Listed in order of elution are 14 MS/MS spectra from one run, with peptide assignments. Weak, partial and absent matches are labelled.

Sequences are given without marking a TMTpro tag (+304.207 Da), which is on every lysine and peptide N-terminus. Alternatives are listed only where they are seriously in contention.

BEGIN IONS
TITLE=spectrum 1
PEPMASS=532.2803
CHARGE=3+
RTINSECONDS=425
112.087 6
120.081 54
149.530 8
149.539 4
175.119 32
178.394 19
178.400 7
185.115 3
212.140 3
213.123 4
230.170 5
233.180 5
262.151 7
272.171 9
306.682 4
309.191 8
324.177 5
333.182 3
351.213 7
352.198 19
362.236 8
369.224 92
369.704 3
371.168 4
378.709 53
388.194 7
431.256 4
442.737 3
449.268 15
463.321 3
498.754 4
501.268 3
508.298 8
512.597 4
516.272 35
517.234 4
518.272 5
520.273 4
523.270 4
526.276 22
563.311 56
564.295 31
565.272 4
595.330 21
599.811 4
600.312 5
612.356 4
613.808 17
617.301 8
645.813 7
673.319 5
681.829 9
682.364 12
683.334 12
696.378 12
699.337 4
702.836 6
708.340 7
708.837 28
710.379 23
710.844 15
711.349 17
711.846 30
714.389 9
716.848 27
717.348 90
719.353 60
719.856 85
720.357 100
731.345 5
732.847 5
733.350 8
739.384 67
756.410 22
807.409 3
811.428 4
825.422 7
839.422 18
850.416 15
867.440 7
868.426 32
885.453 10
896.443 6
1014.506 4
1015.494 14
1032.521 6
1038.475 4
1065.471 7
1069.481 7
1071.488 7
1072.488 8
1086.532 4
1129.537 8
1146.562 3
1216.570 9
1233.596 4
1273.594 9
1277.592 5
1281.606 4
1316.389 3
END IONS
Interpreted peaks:
112.09,Imm-R-NH3
120.08,Imm-F
175.12,y1
185.12,y3++
272.17,y2
306.68,y5++
351.21,y3-H2O
352.20,y3-NH3
362.24,b1
369.22,y3
369.70,y7-H2O++
378.71,y7++
388.19,int(GSSR)
431.26,b2-H2O
449.27,b2
508.30,y4-NH3
526.28,precursor-H2O+++
563.31,b3
565.27,y10-NH3++
595.33,y5-NH3
612.36,y5
613.81,b9++
617.30,y11++
682.36,y6-NH3
710.38,b4
739.38,y7-NH3
756.41,y7
811.43,a5
839.42,b5
867.44,y8-H2O
868.43,y8-NH3
885.45,y8
896.44,b6
1014.51,y9-H2O
1015.49,y9-NH3
1032.52,y9
1129.54,y10-NH3
1146.56,y10
1216.57,y11-NH3
1233.60,y11
Proposed sequence: GSNFQ(+0.98)GSSRPPR (0.99)
Cleavages seen: 10 of 11
Source protein: Eukaryotic translation initiation factor 4B (TIF3, P34167)
Precursor neutral mass: 1593.819 Da

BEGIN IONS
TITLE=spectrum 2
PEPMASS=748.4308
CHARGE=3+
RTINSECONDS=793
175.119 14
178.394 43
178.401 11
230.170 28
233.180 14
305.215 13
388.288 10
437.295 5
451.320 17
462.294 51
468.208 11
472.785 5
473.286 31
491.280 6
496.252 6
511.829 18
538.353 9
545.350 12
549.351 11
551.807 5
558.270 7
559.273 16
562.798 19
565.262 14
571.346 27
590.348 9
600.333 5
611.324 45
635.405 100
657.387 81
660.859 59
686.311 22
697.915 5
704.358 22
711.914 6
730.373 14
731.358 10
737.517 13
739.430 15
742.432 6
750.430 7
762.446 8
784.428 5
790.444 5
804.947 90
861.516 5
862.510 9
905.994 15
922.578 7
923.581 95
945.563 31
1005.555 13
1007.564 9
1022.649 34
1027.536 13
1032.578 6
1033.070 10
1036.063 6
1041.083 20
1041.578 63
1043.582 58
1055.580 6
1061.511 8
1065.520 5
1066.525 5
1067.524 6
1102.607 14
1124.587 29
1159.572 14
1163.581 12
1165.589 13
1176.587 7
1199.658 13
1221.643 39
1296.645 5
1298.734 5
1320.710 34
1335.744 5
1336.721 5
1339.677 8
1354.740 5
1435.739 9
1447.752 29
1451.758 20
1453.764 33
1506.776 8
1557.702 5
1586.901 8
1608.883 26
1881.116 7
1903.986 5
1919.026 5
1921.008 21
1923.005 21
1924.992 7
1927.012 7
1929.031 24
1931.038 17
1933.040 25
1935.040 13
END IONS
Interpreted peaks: none
Proposed sequence: no confident match
Precursor neutral mass: 2242.271 Da

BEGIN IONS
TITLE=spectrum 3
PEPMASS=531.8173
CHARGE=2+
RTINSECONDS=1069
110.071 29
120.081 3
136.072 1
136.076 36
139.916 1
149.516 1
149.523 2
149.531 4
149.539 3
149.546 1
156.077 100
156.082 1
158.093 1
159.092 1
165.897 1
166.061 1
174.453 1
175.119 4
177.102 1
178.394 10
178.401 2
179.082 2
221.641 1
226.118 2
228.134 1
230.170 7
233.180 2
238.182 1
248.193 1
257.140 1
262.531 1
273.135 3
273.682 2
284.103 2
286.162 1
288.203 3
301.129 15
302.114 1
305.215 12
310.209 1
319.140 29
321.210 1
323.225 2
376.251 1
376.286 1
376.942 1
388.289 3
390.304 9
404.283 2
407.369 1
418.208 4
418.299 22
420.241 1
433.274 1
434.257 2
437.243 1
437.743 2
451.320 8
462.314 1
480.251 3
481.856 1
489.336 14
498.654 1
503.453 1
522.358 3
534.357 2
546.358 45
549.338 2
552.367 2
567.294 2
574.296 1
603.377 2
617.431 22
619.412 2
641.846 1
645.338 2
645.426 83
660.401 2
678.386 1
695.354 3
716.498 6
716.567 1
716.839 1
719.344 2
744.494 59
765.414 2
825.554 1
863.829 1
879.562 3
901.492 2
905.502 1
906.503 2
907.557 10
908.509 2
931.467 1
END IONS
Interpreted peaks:
110.07,Imm-H
136.08,Imm-Y
156.08,y1
228.13,int(AGV)
301.13,y2-H2O
305.22,whole tag
319.14,y2
390.30,a1
418.21,y3
418.30,b1
489.34,b2
546.36,b3
574.30,y5
617.43,a4
645.34,y6
645.43,b4
716.50,a5
744.49,b5
879.56,a6
907.56,b6
Proposed sequence: IAGVVYH (0.95)
Cleavages seen: 6 of 6
Source protein: Small ribosomal subunit protein eS8A (RPS8A, P0CX39)
Residues: 78-84
Precursor neutral mass: 1061.620 Da

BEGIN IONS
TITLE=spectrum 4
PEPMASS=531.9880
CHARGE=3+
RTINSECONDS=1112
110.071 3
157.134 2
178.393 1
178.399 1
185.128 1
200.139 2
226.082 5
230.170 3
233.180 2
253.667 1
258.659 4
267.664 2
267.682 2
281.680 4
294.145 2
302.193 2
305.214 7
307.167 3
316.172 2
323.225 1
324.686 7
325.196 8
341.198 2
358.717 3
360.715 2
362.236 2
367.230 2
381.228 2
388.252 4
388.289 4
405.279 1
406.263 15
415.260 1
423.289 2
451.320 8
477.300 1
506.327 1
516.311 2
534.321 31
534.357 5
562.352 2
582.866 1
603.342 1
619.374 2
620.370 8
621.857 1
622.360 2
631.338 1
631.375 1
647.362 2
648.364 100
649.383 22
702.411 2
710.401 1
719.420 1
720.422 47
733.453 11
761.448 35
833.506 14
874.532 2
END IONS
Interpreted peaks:
157.13,int(IA-CO)
185.13,int(IA)
267.68,y2++
305.21,whole tag
325.20,y3++
360.72,y4++
406.26,b1
451.32,y1
506.33,a2
516.31,b2-H2O
534.32,b2
534.36,y2
620.37,a3
631.34,b3-NH3
631.38,y3-H2O
648.36,b3
649.38,y3
702.41,y4-H2O
720.42,y4
733.45,a4
761.45,b4
833.51,y5
874.53,b5
Proposed sequence: TQNIIADT(-18.01)K (0.90)
Cleavages seen: 8 of 8
Source protein: Aminopeptidase Y (APE3, P37302)
Residues: 293-301
Precursor neutral mass: 1592.942 Da

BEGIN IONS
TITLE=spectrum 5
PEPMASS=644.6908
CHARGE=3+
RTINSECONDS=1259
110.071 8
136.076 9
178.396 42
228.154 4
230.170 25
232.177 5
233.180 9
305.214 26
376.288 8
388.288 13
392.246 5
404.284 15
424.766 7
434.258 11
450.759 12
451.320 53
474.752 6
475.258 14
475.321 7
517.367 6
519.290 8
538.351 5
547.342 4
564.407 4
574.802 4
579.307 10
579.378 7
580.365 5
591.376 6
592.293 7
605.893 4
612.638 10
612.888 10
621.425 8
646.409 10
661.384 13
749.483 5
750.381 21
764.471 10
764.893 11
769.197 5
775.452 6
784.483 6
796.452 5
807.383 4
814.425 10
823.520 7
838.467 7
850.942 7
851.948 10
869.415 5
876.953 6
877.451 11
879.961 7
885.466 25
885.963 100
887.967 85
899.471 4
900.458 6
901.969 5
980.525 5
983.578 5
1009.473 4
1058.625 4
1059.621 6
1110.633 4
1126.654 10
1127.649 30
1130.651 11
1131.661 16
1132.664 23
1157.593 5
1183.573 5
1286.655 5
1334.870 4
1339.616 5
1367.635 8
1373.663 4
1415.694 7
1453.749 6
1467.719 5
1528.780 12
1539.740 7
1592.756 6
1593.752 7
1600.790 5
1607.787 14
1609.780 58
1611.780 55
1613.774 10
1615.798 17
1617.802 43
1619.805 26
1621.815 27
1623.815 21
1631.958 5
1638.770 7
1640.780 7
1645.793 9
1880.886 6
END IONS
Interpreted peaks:
305.21,whole tag
376.29,a1
404.28,b1
450.76,y5++
451.32,y1
517.37,b2
579.31,y7++
579.38,y2
646.41,b3
749.48,y4
764.89,y10++
775.45,b4
1183.57,b7
1286.66,y8
1415.69,y9
1528.78,y10
Proposed sequence: VLEEQEEVAQK + a sodium ion in place of a proton (+21.982 Da) (site open) (0.40); or none of these (0.60)
Precursor neutral mass: 1931.051 Da

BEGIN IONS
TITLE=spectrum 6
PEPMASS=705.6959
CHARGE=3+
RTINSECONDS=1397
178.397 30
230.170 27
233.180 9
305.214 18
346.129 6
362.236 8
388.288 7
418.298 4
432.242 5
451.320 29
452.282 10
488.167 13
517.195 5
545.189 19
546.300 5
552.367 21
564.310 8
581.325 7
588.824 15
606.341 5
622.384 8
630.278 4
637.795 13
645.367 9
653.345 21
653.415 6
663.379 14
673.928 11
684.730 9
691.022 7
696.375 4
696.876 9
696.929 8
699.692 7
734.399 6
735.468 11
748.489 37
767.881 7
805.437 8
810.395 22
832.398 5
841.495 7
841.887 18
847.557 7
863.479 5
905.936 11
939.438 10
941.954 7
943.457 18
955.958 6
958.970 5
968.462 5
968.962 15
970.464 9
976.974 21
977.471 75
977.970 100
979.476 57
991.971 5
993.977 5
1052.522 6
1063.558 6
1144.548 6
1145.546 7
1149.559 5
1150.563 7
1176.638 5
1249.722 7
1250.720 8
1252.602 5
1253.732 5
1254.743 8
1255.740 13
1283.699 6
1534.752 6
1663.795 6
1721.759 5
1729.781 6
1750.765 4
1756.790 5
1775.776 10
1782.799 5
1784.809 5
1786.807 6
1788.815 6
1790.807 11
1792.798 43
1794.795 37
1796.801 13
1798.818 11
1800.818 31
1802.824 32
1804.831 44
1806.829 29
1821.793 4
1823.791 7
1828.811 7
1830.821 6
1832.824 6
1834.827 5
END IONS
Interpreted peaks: none
Proposed sequence: no reliable match
Precursor neutral mass: 2114.066 Da

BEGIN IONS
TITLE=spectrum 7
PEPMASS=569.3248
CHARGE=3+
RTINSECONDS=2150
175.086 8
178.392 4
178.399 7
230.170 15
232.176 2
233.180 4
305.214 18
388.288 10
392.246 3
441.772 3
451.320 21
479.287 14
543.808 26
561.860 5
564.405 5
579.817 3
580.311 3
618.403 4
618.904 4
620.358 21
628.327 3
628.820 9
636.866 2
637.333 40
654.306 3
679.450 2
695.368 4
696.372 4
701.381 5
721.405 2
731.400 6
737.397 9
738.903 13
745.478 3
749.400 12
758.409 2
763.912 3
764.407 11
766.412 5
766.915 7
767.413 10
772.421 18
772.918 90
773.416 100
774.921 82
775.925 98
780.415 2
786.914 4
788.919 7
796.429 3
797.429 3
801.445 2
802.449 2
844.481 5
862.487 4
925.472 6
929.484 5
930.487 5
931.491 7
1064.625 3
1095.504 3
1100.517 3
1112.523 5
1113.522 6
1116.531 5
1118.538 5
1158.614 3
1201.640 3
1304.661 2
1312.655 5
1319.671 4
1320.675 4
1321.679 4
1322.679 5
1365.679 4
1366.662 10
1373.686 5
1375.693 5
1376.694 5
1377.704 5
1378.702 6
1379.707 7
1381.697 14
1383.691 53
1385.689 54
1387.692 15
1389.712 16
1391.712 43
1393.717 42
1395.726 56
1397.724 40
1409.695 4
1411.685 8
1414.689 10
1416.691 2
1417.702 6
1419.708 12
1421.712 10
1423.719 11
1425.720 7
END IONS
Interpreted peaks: none
Proposed sequence: no peptide assigned
Precursor neutral mass: 1704.953 Da

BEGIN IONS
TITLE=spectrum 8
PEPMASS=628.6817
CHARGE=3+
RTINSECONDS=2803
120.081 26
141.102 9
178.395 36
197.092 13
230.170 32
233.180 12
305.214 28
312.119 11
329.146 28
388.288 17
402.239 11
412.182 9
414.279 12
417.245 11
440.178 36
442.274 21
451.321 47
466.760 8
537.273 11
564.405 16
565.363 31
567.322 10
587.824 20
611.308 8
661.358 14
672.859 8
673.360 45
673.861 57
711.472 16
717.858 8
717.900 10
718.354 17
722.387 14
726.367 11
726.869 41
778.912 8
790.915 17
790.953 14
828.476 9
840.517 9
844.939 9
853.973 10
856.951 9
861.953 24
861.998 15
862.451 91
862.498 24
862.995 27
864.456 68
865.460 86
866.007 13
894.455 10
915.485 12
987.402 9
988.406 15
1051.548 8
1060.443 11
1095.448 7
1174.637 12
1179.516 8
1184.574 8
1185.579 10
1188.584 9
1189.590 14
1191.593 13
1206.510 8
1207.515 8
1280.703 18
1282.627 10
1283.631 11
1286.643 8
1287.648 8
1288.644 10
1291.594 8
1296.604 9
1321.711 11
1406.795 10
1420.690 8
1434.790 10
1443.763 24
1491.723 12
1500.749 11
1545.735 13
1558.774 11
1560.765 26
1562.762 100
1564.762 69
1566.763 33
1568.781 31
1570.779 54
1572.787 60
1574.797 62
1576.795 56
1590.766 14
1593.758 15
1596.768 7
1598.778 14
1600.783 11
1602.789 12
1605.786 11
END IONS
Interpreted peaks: none
Proposed sequence: none found
Precursor neutral mass: 1883.023 Da

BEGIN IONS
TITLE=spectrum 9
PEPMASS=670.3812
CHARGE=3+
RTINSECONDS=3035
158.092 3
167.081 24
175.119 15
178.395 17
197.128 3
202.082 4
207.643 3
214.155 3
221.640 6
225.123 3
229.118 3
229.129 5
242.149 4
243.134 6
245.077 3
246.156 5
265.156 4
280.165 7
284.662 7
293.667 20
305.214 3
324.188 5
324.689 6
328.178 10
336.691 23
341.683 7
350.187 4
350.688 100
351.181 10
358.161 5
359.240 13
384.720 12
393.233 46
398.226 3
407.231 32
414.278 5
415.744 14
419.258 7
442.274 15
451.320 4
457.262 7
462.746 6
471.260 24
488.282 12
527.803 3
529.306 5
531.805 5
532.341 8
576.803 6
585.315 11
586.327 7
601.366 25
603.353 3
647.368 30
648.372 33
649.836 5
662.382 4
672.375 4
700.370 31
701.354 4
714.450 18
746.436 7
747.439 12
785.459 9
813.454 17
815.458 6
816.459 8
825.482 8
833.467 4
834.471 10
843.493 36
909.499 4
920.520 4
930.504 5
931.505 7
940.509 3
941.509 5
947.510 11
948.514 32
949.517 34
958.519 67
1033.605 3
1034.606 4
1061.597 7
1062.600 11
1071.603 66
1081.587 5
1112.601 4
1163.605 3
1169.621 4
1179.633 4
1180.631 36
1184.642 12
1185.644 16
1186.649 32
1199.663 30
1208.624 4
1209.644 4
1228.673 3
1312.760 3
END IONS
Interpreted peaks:
158.09,y1-NH3
175.12,y1
221.64,b1++
265.16,b2++
305.21,whole tag
414.28,a1
442.27,b1
529.31,b2
647.37,y9++
701.35,b11++
1112.60,b8
Proposed sequence: HSSVSVPNAMSKR selected as M+1 (0.35); or none of these (0.65)
Precursor neutral mass: 2008.122 Da (M+1 peak)

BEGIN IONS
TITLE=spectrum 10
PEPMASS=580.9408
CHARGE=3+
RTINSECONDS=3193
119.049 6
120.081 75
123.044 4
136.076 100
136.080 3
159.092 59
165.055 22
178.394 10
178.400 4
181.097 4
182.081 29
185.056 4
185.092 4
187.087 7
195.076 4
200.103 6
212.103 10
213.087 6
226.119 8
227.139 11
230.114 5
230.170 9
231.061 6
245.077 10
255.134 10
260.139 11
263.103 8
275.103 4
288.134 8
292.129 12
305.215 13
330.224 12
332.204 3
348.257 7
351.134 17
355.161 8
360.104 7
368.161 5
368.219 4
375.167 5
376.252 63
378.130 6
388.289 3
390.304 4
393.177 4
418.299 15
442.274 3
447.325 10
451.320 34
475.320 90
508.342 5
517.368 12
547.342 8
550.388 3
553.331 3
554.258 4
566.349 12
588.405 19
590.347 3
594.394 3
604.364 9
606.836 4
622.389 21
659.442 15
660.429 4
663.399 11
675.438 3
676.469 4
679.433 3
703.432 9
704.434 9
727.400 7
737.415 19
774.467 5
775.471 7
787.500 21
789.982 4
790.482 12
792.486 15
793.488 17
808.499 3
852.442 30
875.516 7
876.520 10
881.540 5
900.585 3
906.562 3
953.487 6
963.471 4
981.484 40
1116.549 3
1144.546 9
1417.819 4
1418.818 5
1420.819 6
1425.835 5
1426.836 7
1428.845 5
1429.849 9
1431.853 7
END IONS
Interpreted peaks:
120.08,Imm-F
136.08,Imm-Y
159.09,Imm-W
182.08,y1
212.10,int(QT-H2O)
230.11,int(QT)
231.06,int(DD)
245.08,int(DE)
260.14,int(TW-CO)
263.10,int(FD)
288.13,int(TW)
292.13,int(YQ)
305.22,whole tag
348.26,a1
360.10,int(DDE)
368.16,y2
375.17,int(YQT-H2O)
376.25,b1
378.13,int(FDD)
393.18,int(YQT)
447.33,a2
475.32,b2
594.39,a3
622.39,b3
737.42,b4
852.44,b5
953.49,a6
963.47,b6-H2O
981.48,b6
1116.55,a7
1144.55,b7
Proposed sequence: AVFDDEYQTWY (0.99)
Cleavages seen: 9 of 10
Source protein: WW domain-containing protein WWM1 (WWM1, P43582)
Residues: 17-27
Precursor neutral mass: 1739.801 Da

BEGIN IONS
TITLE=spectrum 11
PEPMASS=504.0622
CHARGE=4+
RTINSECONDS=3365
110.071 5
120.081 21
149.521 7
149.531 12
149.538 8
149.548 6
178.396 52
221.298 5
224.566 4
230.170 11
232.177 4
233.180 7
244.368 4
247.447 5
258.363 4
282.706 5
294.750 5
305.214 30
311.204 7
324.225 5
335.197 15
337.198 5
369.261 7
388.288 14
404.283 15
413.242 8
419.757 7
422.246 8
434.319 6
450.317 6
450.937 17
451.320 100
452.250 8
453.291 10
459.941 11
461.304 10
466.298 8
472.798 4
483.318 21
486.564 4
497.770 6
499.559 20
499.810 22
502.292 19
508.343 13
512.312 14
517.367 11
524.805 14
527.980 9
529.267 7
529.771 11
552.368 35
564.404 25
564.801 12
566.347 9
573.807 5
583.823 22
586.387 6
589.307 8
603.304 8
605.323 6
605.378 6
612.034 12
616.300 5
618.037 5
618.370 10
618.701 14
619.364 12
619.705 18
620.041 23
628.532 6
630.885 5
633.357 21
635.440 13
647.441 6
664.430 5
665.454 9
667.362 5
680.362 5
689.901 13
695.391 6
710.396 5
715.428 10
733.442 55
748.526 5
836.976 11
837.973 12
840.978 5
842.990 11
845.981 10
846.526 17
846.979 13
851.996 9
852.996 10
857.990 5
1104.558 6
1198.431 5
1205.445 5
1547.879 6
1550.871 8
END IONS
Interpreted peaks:
282.71,y2++
305.21,whole tag
369.26,b1++
451.32,y1
499.56,precursor-H2O++++
499.81,precursor-NH3++++
502.29,b3++
564.40,y2
573.81,y7-NH3++
583.82,b4++
633.36,b5++
635.44,y3
689.90,b6++
748.53,y4
Proposed sequence: KLDYVLALK plus a calcium ion in place of two protons (+37.947 Da), site not determined (0.90)
Precursor neutral mass: 2012.220 Da

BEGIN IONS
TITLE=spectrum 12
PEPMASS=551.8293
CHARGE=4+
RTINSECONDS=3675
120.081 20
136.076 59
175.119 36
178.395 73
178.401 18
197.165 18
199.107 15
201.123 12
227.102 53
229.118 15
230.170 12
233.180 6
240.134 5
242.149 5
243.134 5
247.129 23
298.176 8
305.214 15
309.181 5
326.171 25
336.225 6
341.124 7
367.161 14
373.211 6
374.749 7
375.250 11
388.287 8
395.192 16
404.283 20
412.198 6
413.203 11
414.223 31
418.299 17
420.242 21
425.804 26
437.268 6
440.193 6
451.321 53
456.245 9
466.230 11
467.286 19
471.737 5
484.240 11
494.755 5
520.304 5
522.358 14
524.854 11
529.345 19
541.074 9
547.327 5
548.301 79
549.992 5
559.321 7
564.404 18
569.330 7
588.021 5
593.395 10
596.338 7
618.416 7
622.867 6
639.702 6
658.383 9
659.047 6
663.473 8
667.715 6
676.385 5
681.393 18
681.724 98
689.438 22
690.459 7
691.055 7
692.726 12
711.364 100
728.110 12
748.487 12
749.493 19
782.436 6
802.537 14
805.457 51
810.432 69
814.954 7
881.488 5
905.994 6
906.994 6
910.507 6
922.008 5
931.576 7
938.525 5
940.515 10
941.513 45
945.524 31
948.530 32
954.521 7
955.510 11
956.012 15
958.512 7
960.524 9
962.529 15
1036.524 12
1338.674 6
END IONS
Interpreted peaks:
120.08,Imm-F
175.12,y1
305.21,whole tag
414.22,y6++
418.30,b1
425.80,b2++
471.74,y7++
524.85,b4++
529.35,y4
547.33,precursor-H2O++++
596.34,y12+++
689.44,b7++
Proposed sequence: IKPTLTDFEIQLR with a sodium ion in place of a proton (+21.982 Da); the site is not settled (0.40); or none of these (0.60)
Precursor neutral mass: 2203.288 Da

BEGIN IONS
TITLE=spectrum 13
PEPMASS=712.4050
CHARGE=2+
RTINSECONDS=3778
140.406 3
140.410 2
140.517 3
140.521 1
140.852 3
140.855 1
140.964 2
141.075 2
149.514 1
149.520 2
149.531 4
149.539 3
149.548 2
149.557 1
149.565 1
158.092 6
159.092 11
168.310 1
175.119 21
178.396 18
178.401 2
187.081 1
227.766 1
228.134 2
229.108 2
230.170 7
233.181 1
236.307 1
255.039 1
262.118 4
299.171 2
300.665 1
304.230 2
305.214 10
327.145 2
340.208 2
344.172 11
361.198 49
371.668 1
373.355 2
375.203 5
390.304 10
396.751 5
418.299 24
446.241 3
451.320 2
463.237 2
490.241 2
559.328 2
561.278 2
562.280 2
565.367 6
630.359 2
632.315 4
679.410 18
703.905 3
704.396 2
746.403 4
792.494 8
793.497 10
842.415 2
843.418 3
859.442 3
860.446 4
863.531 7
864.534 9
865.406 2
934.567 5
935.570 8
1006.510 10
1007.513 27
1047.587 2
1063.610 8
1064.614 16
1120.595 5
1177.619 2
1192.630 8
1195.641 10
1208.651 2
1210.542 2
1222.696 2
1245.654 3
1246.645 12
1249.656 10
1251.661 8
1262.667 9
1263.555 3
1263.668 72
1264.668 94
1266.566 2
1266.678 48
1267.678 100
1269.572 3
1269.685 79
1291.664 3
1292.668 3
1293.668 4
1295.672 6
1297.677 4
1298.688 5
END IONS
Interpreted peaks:
158.09,y1-NH3
159.09,Imm-W
175.12,y1
299.17,int(NLA)
305.21,whole tag
344.17,y2-NH3
361.20,y2
375.20,int(FNL)
390.30,a1
418.30,b1
446.24,int(FNLA)
490.24,y3
561.28,y4
565.37,b2
632.32,y5
679.41,b3
792.49,b4
842.42,y7-NH3
859.44,y7
863.53,b5
934.57,b6
1006.51,y8
1063.61,b7
Proposed sequence: IFNLAAEWR (0.99)
Cleavages seen: 8 of 8
Source protein: 2-oxoglutarate dehydrogenase, mitochondrial (KGD1, P20967)
Residues: 481-489
Precursor neutral mass: 1422.795 Da

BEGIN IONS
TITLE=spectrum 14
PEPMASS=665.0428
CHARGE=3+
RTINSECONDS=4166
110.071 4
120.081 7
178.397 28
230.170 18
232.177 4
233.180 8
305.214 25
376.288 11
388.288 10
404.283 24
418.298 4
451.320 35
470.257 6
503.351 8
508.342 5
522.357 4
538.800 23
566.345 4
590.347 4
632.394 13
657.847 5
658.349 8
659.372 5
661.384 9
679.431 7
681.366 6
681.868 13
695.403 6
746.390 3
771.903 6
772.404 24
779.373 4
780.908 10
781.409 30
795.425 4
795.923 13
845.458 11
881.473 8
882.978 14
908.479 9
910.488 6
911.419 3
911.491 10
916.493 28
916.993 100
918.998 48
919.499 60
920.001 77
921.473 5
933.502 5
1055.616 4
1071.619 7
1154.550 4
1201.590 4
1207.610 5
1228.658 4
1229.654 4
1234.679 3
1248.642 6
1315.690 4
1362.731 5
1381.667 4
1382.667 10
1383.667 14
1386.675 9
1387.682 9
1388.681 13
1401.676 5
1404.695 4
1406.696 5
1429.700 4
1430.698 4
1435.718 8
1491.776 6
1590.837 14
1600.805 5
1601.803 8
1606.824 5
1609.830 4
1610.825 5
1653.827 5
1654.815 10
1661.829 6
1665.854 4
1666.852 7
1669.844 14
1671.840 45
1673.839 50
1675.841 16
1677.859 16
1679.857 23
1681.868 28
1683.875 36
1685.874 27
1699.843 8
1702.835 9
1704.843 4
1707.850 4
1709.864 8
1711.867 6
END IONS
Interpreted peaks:
120.08,Imm-F
305.21,whole tag
376.29,a1
404.28,b1
451.32,y1
503.35,b2
538.80,y6++
566.35,y2
632.39,b3
659.37,precursor-NH3+++
679.43,y3
681.37,y9++
795.43,y11++
1248.64,y8
Proposed sequence: VVEIGDFVELDK plus a sodium ion in place of a proton (+21.982 Da), site not determined (0.40); or none of these (0.60)
Precursor neutral mass: 1992.107 Da

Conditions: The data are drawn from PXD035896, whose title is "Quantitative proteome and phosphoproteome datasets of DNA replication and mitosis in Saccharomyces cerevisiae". Material from Saccharomyces cerevisiae was analysed. The sample: strain: W303; material: cells; genotype: wild type; medium: YEPD (yeast extract, peptone, glucose); method: TMT isobaric labelling. Enzyme: trypsin. Acquired with HCD fragmentation.